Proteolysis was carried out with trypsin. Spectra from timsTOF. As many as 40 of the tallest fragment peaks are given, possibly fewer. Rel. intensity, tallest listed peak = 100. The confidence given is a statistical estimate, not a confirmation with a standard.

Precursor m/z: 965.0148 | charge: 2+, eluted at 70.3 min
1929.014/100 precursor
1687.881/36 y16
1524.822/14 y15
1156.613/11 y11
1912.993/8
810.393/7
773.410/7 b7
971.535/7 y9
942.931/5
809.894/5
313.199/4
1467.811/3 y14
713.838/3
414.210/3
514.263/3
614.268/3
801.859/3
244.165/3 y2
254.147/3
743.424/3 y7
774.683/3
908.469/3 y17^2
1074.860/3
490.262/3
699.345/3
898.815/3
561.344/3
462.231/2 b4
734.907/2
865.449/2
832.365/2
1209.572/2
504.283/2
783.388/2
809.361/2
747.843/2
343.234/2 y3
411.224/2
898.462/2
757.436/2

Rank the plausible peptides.
LQYGPLTGQEVAEVTVPK
Confidence: 99%

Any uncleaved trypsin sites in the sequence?
No missed cleavages.

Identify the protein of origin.
Tenascin N (TNN, A0AAA9SVW5), residues 382 to 399.

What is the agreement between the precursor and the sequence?
m/z (calc) = 965.0200; error = -5.4 ppm.

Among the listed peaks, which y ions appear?
y2, y3, y7, y9, y11, y14, y15, y16 and y17.